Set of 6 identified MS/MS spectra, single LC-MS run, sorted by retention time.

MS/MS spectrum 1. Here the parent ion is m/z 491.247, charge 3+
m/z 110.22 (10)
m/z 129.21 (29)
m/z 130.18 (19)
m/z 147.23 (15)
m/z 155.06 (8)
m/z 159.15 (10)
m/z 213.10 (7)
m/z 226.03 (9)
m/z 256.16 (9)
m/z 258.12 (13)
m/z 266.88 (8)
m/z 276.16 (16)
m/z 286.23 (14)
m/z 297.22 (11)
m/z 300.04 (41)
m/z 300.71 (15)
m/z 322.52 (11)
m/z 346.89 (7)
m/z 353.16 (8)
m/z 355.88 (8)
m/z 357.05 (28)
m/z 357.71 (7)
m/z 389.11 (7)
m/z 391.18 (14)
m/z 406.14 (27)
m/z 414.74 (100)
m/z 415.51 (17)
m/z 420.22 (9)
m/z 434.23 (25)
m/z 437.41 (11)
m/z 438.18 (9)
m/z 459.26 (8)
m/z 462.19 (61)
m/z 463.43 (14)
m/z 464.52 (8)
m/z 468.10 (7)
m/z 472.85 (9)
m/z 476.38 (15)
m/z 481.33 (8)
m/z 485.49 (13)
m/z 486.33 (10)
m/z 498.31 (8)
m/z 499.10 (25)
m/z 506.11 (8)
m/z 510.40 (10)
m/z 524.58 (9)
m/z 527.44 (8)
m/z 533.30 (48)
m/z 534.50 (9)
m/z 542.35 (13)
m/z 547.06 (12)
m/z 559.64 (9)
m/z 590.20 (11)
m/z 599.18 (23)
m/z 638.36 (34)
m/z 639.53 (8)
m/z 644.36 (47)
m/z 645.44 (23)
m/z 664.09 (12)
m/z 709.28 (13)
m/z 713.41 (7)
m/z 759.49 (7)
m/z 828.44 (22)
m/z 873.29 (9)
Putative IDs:
- RSFAHNDPASLEK [99%]
Peak labels:
110.22: immonium H
147.23: y1
226.03: b2-H2O
258.12: y2-H2O
276.16: y2
300.04: b5²⁺
357.05: b6²⁺
389.11: y3
391.18: b3
414.74: b7²⁺
437.41: y8²⁺
459.26: y4-NH3
462.19: b4
476.38: y4
485.49: prec-H2O³⁺
499.10: b9²⁺
506.11: y9²⁺
533.30: b10-H2O²⁺
542.35: b10²⁺
599.18: b5 or b11²⁺
644.36: y6
645.44: y6 isotope
713.41: b6
759.49: y7
828.44: b7
873.29: y8

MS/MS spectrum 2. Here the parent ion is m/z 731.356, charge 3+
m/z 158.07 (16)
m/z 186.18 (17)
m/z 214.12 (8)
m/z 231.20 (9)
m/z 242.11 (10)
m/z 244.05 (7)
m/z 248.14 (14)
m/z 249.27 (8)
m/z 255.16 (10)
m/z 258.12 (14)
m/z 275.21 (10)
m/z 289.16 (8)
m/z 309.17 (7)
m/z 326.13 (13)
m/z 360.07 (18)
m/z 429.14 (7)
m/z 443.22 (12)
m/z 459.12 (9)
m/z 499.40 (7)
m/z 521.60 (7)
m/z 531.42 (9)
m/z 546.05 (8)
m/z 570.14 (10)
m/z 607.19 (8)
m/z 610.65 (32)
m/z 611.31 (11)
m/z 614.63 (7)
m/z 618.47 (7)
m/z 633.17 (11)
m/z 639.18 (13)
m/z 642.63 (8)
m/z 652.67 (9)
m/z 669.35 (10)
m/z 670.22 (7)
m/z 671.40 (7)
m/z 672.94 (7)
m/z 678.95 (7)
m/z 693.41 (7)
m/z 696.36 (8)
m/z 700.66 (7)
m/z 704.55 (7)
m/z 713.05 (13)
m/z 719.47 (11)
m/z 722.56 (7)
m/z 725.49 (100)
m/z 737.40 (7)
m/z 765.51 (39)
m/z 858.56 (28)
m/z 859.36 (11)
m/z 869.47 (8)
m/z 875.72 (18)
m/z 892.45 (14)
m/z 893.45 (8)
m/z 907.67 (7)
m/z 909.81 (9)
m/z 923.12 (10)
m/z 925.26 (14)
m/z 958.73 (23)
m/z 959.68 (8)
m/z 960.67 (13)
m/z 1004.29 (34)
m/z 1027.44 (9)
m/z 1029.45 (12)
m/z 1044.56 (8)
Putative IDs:
- NASAVFEHEATTSKISEDQK [90%]
Peak labels:
158.07: a2
186.18: b2
255.16: b3-H2O
275.21: y2
326.13: b4-H2O
443.22: b5
719.47: y6 or b7
725.49: prec-H2O³⁺
875.72: y15²⁺
925.26: y16²⁺
960.67: y17²⁺
1004.29: y18²⁺

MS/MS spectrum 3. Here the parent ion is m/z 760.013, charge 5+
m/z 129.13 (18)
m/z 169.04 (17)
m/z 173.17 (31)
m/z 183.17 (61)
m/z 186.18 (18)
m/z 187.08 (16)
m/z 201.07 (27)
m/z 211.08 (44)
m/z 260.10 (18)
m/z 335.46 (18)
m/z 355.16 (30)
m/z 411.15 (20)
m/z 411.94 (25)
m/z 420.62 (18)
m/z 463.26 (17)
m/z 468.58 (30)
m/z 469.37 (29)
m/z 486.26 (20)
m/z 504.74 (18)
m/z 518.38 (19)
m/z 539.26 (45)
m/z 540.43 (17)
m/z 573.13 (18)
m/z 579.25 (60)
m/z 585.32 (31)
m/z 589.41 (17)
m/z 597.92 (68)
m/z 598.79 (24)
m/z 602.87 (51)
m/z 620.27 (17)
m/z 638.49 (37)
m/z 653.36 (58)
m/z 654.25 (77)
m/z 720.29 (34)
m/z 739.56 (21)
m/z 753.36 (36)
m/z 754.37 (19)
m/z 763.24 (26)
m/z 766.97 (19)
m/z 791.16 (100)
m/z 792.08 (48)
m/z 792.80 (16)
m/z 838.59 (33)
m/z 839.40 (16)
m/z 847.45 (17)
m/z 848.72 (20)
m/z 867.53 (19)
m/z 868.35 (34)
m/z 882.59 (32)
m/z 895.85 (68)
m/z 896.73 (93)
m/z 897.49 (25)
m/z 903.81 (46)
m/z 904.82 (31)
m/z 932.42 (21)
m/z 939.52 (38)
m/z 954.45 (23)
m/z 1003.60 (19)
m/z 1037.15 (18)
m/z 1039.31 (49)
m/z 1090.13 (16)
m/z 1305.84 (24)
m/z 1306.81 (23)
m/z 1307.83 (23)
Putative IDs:
- LSPGDKVIAGESVDVKPGNAAPIGSMPVGTIVHNVELK [90%]
Peak labels:
129.13: y1-H2O
173.17: a2
183.17: b2-H2O
201.07: b2
260.10: y2
355.16: b4
653.36: y12²⁺
739.56: y6
791.16: y15²⁺
838.59: y7
839.40: y7 isotope
847.45: y16²⁺ or b17²⁺
848.72: y25³⁺
896.73: b28³⁺
932.42: b19²⁺
1003.60: b21²⁺
1305.84: y12
1306.81: y12 isotope

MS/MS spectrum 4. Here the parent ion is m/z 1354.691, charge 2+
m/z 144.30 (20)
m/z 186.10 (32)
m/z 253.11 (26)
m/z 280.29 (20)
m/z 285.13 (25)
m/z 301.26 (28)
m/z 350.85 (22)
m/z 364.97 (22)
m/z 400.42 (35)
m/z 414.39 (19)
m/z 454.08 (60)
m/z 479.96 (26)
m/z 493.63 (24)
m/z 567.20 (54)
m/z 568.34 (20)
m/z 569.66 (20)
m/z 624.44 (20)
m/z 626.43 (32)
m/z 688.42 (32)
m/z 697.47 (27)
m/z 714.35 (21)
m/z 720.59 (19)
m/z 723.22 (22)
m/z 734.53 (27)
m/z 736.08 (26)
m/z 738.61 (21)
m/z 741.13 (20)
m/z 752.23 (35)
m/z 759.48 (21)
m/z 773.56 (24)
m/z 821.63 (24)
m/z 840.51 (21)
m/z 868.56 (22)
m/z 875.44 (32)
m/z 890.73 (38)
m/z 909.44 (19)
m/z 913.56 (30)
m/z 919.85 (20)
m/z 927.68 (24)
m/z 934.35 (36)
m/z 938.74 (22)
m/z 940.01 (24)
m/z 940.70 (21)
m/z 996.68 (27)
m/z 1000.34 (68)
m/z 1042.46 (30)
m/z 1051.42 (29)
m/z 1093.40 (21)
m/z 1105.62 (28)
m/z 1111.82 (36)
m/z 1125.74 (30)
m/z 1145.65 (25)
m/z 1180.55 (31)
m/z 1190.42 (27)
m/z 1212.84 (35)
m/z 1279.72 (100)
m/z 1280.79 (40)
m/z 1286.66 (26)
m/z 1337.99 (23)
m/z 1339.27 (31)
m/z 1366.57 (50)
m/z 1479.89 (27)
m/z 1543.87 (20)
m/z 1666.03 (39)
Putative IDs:
- ANDLGIIC[+57.0215]SVWLSPGVIQAESVDHK [90%]
Peak labels:
186.10: b2
301.26: b3
414.39: b4
697.47: b7
714.35: y6
840.51: b8-NH3
913.56: y8
927.68: b9-NH3
1125.74: y10
1279.72: y12
1280.79: y12 isotope
1479.89: y14
1666.03: y15

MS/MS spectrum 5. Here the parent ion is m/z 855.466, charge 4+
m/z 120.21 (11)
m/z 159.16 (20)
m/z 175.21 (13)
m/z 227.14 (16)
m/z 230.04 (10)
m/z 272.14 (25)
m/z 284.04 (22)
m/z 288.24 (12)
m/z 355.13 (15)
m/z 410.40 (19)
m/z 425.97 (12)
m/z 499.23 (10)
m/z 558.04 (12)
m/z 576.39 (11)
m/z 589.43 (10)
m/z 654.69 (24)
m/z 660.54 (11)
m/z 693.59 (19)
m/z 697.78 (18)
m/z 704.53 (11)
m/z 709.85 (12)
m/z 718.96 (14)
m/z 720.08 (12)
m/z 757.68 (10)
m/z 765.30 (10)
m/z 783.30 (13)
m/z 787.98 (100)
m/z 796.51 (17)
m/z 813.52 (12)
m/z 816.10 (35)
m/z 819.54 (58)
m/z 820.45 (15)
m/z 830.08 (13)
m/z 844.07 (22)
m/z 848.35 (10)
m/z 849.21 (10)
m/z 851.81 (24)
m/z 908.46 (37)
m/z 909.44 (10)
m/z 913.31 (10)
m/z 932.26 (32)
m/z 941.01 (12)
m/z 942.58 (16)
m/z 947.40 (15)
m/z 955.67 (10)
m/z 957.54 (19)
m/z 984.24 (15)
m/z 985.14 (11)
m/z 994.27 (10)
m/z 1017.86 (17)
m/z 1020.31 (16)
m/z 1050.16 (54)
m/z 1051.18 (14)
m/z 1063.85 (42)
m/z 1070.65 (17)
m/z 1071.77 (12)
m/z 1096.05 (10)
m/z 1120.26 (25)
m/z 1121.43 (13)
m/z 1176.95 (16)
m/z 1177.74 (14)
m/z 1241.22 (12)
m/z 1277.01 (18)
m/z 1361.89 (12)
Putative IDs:
- SALPADAAGLAELLSASGHPVPSHVLAEQLEVLR [99%]
Peak labels:
159.16: b2
175.21: y1
272.14: b3
288.24: y2
844.07: y15²⁺
851.81: y24³⁺
908.46: y26³⁺
932.26: y27³⁺ or y17-H2O²⁺
941.01: y17²⁺
957.54: y8
1017.86: y30³⁺
1020.31: y19²⁺
1050.16: y31³⁺
1063.85: y20²⁺
1070.65: y9
1071.77: y9 isotope
1120.26: y21²⁺
1176.95: y22²⁺
1241.22: y23²⁺
1277.01: y24²⁺
1361.89: y26²⁺

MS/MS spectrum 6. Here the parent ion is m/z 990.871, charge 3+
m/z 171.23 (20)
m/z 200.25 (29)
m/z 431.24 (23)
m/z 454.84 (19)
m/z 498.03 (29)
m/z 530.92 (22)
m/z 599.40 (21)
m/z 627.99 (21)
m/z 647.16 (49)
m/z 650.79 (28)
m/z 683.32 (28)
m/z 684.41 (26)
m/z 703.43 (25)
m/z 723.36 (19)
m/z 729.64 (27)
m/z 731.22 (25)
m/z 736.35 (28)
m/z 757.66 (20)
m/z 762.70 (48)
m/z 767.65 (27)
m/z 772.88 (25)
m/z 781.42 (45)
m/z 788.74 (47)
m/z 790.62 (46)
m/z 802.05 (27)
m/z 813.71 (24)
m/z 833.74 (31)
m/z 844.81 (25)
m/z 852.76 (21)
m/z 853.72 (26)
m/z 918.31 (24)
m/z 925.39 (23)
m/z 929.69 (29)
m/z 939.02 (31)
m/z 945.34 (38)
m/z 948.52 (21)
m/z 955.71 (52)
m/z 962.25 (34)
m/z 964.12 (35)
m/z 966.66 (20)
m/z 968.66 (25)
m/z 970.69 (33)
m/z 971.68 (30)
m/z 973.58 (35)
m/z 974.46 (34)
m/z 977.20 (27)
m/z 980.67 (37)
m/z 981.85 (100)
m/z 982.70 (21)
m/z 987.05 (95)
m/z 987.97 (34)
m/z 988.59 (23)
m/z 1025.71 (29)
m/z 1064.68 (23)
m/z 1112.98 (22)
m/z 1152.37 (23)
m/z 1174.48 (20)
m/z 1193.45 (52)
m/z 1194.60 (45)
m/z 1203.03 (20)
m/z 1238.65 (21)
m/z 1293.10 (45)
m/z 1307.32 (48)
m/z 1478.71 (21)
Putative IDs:
- LMEVLHELVDQGNTVVVIEHNLEVIK [90%]
Peak labels:
647.16: y11²⁺
683.32: b12²⁺
723.36: b6
781.42: b14-H2O²⁺
790.62: b14²⁺
833.74: y22³⁺
852.76: y7 or b7
939.02: b17²⁺
981.85: y8
982.70: y8 isotope
1064.68: b9
1193.45: y21²⁺
1478.71: b13

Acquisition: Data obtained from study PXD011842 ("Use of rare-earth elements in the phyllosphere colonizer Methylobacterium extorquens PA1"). The sample analysed here came from Methylorubrum extorquens PA1. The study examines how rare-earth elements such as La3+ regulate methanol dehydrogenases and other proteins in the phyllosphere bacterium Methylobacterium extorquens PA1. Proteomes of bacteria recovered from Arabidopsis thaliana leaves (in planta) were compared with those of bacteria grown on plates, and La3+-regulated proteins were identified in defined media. Experimental condition: strain: PA1; material: bacterial cells. Cleaved with trypsin. How were the spectra acquired? On Orbitrap Fusion, using HCD. Fragment m/z values are accurate only to about 0.5.